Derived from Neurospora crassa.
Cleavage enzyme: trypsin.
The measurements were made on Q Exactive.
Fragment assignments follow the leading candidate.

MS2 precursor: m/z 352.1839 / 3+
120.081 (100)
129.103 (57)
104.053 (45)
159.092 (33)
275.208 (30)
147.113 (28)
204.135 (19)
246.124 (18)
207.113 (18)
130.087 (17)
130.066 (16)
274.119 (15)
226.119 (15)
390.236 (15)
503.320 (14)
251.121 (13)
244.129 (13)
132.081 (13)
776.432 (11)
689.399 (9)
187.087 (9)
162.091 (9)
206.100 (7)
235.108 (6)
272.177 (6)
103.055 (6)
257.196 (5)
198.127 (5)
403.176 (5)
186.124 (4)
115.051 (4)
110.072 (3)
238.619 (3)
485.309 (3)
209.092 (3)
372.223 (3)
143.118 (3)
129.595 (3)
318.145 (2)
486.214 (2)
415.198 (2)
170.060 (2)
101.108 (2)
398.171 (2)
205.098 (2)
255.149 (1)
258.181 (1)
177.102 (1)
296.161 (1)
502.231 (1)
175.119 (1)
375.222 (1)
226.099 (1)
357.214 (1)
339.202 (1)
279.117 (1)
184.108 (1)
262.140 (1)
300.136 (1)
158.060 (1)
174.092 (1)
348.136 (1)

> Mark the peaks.
147.113 y1 | 275.208 y2 | 390.236 y3 | 503.320 y4 | 689.399 y5 | 776.432 y6 | 279.117 b2 | 129.103 y1-H2O | 130.087 y1-NH3 | 257.196 y2-H2O | 258.181 y2-NH3 | 129.595 y2-NH3++ | 372.223 y3-H2O | 485.309 y4-H2O | 348.136 b3-H2O | 251.121 a2 | 207.113 internal FS-CO | 235.108 internal FS | 244.129 internal DK | 246.124 internal SW-CO | 274.119 internal SW | 357.214 internal LDK | 415.198 internal WLD | 502.231 internal SWLD | 101.108 Imm-K | 104.053 Imm-M | 120.081 Imm-F | 159.092 Imm-W

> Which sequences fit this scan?
MFSWLDKK
Assignment confidence: 0.99

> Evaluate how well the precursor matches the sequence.
By calculation the m/z is 352.1845, which means an error of -1.8 ppm.